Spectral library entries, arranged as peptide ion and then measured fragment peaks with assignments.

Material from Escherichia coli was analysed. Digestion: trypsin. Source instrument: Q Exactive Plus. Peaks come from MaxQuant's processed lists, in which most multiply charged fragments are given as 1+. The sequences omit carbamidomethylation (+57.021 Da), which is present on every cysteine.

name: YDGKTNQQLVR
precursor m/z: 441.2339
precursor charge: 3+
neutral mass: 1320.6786
110.071, 2
115.075, 2
119.050, 2
129.102, 32
134.045, 7
136.076, 100 immonium Y
151.065, 2
158.214, 2
158.570, 3
175.119, 11 y1
186.124, 6 int GK
207.113, 32
233.091, 3
235.108, 4
247.127, 2
251.103, 2 a2
274.186, 5 y2
278.471, 2
301.150, 2 int DGK
305.983, 2
382.203, 2
387.271, 12 y3
396.190, 4
402.195, 2 int DGKT
403.211, 4
435.882, 4
513.784, 3 y9-NH3²⁺
515.328, 6 y4
519.287, 2
533.483, 2
546.312, 2
560.246, 2
571.305, 11 y10-NH3²⁺
634.302, 9
646.316, 43
719.383, 18
757.434, 4 y6
809.368, 3
810.380, 3
840.468, 2 y7-H2O
858.471, 5 y7
1043.592, 15 y9
1058.743, 2
1085.859, 2
1158.629, 25 y10
$$$$
Est. probability: 99%

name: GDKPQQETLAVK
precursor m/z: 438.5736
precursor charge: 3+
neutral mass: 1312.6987
101.072, 17 immonium Q
102.056, 11 immonium E
126.684, 7
127.050, 60
129.103, 100 y1-H2O
130.086, 11 y1-NH3
134.466, 6
145.061, 13 a2
147.113, 51 y1
155.081, 8
158.496, 16
160.042, 7
169.404, 6
173.055, 11 b2
178.053, 84
180.049, 32
183.076, 15
200.103, 22
206.907, 7
210.026, 16
212.948, 20
226.119, 19
226.155, 18
246.181, 39 y2
252.620, 8
317.218, 23 y3
417.180, 7
420.061, 7
429.746, 11
430.298, 8 y4
490.253, 7 b9-H2O²⁺
498.770, 12 y9-NH3²⁺
499.292, 8
531.350, 35 y5
543.287, 9
562.824, 18 y10-NH3²⁺
571.329, 20 y10²⁺
604.362, 14
633.914, 8
660.387, 41 y6
674.402, 28
675.405, 81
722.391, 8
882.909, 7
1067.392, 8
1102.069, 9
$$$$
Est. probability: 99%